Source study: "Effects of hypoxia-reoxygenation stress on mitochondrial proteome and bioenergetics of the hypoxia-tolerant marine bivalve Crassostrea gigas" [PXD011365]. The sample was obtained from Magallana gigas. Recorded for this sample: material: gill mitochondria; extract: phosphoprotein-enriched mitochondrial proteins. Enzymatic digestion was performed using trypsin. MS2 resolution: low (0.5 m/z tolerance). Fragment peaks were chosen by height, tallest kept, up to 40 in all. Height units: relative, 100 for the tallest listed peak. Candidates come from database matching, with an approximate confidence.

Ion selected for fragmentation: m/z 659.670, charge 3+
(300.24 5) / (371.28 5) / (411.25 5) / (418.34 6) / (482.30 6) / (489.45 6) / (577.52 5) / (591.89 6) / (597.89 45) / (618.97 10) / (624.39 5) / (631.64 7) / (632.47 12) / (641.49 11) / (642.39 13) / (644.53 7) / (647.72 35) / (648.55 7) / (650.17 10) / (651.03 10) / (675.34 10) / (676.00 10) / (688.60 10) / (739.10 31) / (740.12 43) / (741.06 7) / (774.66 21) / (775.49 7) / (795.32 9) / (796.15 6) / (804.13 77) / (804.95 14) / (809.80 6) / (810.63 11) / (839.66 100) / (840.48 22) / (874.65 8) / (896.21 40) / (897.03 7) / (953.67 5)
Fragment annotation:
- 618.97: y10++
- 675.34: y11++ +L
- 740.12: y12++ +E
- 804.13: y13++ +Q
- 839.66: y14++ +A
- 896.21: y15++ +I
- 953.67: y16++ +D
- 371.28: b4
- 482.30: b5-NH3
- 597.89: y15+++ or b11-H2O++
Top candidate: ADIAQELENLDREYGIK
Estimated confidence: 90%
Modified residues: none
Chemical formula: C85H137N23O31
Calculated monoisotopic mass: 1975.9851 Da
Explained intensity: 52%
Backbone bonds with an ion: 7 of 16
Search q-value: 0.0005
Order not shown by the fragments: E8-K17